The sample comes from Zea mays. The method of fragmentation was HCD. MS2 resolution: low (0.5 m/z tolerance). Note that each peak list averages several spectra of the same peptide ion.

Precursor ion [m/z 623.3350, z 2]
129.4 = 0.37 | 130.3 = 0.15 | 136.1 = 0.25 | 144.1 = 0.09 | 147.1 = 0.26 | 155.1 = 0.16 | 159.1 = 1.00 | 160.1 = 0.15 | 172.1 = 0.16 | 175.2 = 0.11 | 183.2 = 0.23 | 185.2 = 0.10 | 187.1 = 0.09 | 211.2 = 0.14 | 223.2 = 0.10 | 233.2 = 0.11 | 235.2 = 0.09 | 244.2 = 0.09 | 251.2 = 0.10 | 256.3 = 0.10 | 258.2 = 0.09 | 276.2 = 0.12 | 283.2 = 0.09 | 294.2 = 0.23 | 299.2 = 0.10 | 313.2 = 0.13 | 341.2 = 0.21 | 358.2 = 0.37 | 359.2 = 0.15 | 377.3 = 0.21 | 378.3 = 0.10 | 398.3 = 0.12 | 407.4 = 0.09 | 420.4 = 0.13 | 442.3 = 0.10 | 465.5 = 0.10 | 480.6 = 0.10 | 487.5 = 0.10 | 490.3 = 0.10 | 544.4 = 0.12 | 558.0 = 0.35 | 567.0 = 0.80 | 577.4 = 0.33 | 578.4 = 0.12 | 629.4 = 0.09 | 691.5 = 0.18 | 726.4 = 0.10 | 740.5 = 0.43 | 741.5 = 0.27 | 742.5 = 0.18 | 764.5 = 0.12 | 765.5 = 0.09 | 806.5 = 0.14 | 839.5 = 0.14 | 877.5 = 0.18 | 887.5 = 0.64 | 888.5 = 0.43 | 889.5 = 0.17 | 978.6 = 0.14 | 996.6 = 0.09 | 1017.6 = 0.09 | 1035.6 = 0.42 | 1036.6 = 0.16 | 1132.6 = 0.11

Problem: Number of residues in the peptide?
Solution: It has 11 residues.

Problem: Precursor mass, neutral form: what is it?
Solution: The neutral mass is 1244.655 Da, from (m/z − 1.00728) × 2.

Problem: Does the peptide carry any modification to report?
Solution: None.

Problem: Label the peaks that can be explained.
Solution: 147.1 (y1+ +K), 294.2 (y2+ +F), 407.4 (y3+ +L), 544.4 (y4+ +H), 691.5 (y5+ +F), 806.5 (y6+ +D), 877.5 (y7+ +A), 978.6 (y8+ +T), 1035.6 (y9+ +G), 1132.6 (y10+ +P), 567.0 (y10++), 211.2 (b2+ +LP), 839.5 (b8+), 276.2 (y2-H2O+), 1017.6 (y9-H2O+), 558.0 (y10-H2O++), 183.2 (a2+), 341.2 (a4+), 1036.6 (y9+ iso1)

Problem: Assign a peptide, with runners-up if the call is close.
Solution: LPGTADFHLFK
Reliability: 99%

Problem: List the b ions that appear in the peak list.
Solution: b2 and b8.

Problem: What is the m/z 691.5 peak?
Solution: The peak at m/z 691.5 comes from y5+, that is, the last 5 residues (FHLFK), charge 1+.

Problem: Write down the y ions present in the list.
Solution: y1, y2, y3, y4, y5, y6, y7, y8, y9 and y10.